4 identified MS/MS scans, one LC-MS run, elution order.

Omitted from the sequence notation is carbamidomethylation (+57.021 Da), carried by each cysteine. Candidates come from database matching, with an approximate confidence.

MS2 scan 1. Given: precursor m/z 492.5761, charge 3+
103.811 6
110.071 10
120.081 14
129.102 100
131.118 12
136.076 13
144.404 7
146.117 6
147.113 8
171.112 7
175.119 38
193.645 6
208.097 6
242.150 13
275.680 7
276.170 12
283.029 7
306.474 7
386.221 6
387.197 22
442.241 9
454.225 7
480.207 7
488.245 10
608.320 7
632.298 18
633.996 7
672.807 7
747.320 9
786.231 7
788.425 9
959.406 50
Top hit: IQFKPDDGSTPDR
Reliability: very high
Other candidates: n/a
Identified fragments: 120.081 [Imm-F], 175.119 [y1], 242.150 [b2], 276.170 [int. FK], 387.197 [y3], 480.207 [y9^2], 488.245 [y4], 632.298 [y6], 672.807 [y12-H2O^2], 747.320 [y7], 959.406 [y9]

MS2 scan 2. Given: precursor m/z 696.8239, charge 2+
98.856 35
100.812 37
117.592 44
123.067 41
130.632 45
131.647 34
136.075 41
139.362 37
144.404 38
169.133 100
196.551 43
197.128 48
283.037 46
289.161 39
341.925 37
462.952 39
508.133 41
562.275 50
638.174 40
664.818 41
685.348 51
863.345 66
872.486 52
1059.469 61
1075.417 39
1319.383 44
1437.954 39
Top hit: YGIPVTDENDNR
Reliability: high
Other candidates: n/a
Identified fragments: 136.075 [Imm-Y], 289.161 [y2], 863.345 [y7], 1059.469 [y9]

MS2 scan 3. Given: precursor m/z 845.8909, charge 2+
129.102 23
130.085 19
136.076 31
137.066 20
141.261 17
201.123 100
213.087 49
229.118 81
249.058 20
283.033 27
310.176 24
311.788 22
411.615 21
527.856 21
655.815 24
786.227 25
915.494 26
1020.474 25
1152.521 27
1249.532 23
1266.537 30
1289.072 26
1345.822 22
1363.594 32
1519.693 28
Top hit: DLVPDMSNFYAQYK
Reliability: high
Other candidates: n/a
Identified fragments: 129.102 [y1-H2O], 130.085 [y1-NH3], 136.076 [Imm-Y], 201.123 [a2], 213.087 [int. PD], 229.118 [b2], 310.176 [y2], 1020.474 [y8], 1266.537 [y10], 1363.594 [y11]

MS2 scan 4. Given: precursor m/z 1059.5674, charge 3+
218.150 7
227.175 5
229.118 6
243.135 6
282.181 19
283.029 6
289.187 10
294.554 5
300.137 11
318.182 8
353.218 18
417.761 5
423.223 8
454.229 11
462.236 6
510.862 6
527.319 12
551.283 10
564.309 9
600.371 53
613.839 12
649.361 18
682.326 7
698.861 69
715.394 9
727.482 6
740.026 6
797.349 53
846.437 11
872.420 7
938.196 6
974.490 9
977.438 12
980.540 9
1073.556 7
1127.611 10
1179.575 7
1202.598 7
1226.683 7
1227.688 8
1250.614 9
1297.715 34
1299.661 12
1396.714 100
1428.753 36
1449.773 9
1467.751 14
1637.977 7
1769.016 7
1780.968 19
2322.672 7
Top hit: KLIGDPNLEFVAMPALAPPEVQMDPTLAAK
Reliability: very high
Other candidates: n/a
Identified fragments: 218.150 [y2], 227.175 [int. LI], 229.118 [int. EV], 243.135 [int. LE], 282.181 [int. PAL], 289.187 [y3], 300.137 [int. AMP], 318.182 [int. FVA], 353.218 [int. PALA], 423.223 [int. PPEV], 454.229 [int. PNLE], 527.319 [b5], 551.283 [int. PPEVQ], 564.309 [b10^2], 600.371 [y6], 613.839 [b11^2], 649.361 [b12^2], 682.326 [int. PPEVQM], 698.861 [y13^2], 715.394 [y7], 846.437 [y8], 974.490 [y9], 980.540 [b9], 1073.556 [y10], 1127.611 [b10], 1202.598 [y11], 1226.683 [b11], 1227.688 [b11 13C], 1297.715 [b12], 1299.661 [y12], 1396.714 [y13], 1428.753 [b13], 1467.751 [y14], 1780.968 [b17]

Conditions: The sample analysed here came from Sparus aurata. Conditions of this sample: material: liver; trial: hypoxia; time: 48 h. Protease: trypsin. Acquired on Q Exactive.